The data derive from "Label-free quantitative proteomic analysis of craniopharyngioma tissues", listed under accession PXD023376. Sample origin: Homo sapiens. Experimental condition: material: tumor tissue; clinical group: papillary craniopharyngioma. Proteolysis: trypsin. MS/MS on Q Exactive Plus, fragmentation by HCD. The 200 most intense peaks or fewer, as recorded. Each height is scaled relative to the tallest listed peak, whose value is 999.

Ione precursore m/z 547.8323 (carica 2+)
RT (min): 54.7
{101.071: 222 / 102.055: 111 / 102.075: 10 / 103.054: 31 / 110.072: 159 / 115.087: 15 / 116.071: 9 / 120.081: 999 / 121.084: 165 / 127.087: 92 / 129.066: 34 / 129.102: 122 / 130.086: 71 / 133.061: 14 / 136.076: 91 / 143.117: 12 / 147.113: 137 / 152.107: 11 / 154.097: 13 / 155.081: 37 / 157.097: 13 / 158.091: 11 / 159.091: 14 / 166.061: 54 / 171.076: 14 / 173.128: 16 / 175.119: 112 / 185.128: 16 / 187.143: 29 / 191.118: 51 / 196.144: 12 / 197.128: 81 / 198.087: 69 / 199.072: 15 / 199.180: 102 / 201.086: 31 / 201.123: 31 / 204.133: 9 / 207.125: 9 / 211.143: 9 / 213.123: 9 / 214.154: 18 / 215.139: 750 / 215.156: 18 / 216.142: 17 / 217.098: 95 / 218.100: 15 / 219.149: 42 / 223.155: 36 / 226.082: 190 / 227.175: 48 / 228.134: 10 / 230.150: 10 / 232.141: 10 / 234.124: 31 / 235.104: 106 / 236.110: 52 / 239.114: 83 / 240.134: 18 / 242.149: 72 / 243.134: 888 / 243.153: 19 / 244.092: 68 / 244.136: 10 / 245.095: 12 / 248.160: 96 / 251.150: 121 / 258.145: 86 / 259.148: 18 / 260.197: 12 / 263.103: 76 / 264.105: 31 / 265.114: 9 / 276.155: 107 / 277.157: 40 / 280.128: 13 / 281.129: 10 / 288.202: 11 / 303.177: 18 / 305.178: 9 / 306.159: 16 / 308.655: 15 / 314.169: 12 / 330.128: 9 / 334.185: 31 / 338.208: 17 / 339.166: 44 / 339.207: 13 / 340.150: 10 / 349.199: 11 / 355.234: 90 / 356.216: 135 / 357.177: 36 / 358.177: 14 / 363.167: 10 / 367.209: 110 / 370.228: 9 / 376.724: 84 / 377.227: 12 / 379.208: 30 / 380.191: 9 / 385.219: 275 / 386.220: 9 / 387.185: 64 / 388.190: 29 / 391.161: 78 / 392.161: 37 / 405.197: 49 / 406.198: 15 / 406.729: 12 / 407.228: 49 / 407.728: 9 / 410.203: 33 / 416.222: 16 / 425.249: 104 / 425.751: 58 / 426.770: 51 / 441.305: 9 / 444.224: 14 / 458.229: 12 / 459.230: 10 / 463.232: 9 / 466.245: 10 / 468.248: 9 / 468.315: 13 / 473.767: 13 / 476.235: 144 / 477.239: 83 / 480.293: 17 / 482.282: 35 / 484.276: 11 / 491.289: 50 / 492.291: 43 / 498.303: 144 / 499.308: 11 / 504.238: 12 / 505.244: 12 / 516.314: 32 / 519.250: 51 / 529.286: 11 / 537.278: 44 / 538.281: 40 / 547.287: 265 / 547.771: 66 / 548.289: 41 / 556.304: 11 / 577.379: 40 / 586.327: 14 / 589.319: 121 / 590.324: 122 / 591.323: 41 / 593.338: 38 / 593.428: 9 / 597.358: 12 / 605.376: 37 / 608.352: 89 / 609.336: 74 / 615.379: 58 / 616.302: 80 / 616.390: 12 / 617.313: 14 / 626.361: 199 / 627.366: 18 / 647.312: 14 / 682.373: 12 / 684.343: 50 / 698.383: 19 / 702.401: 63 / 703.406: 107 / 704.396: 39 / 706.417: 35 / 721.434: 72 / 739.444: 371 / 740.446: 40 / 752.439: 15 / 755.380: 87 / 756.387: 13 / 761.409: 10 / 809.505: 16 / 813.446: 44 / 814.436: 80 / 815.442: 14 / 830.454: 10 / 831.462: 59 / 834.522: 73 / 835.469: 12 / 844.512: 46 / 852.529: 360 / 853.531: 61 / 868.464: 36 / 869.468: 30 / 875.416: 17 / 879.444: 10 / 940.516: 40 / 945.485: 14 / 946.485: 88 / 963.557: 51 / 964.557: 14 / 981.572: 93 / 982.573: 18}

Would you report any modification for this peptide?
No modifications to list.

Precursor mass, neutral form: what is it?
It is 1093.650 Da, since (m/z − 1.00728) × 2 gives that value.

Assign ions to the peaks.
147.11 -> y1 | 248.16 -> y2 | 385.22 -> y3 | 498.30 -> y4 | 626.36 -> y5 | 739.44 -> y6 | 370.23 -> y6^2 | 852.53 -> y7 | 426.77 -> y7^2 | 981.57 -> y8 | 491.29 -> y8^2 | 243.13 -> b2 | 356.22 -> b3 | 597.36 -> b5 | 129.10 -> y1-18 | 130.09 -> y1-17 | 230.15 -> y2-18 | 367.21 -> y3-18 | 480.29 -> y4-18 | 608.35 -> y5-18 | 609.34 -> y5-17 | 721.43 -> y6-18 | 834.52 -> y7-18 | 963.56 -> y8-18 | 482.28 -> y8-18^2 | 338.21 -> b3-18 | 215.14 -> a2 | 199.18 -> IL-28 internal | 214.15 -> LQ-28 internal | 223.16 -> IH-28 internal | 227.18 -> IL internal | 239.11 -> HT internal | 242.15 -> LQ internal | 251.15 -> IH internal | 355.23 -> ILQ internal | 379.21 -> QIH internal | 468.32 -> ILQI internal | 484.28 -> EILQ internal | 492.29 -> LQIH internal | 101.07 -> immonium Q | 102.06 -> immonium E | 110.07 -> immonium H | 102.08 -> immonium Q isotope | 216.14 -> a2 isotope | 243.15 -> LQ internal isotope | 244.14 -> b2 isotope | 386.22 -> y3 isotope | 499.31 -> y4 isotope | 627.37 -> y5 isotope | 740.45 -> y6 isotope | 853.53 -> y7 isotope | 964.56 -> y8-18 isotope | 982.57 -> y8 isotope

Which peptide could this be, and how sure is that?
LEILQIHTK, probability 99%
Likely also present: FDQLLAEEK, charge 2, m/z 546.78; its peaks: 263.10 -> b2 | 276.16 -> y2 | 391.16 -> b3 | 405.20 -> y3 | 476.24 -> y4 | 589.32 -> y5 | 702.40 -> y6 | 945.49 -> y8